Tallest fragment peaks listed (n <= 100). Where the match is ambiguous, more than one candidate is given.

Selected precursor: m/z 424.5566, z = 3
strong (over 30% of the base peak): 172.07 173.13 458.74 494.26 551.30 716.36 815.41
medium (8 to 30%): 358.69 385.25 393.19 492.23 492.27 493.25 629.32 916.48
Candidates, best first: {"GNIATVSHCITR": 0.99}
Formula: C52H90N18O17S
Calculated mass: 1270.6452 Da
Precursor mass error: +2.2 ppm
Explained intensity: 72%
Bonds covered: 6 of 11
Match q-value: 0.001
From protein: PTS system trehalose-specific EIIBC component (treB, P36672)
Location: 21-32
Organism: Escherichia coli
Order not shown by the fragments: G1-N2, H8-R12
Identified fragments:
629.32: y5
716.36: y6
358.69: y6++
815.41: y7
916.48: y8
458.74: y8++
494.26: y9++
172.07: b2

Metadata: The sample material stems from Escherichia coli. Recorded for this sample: extract: phosphopeptide enrichment. Digestion was done with trypsin. The mass spectrometer was TripleTOF 5600.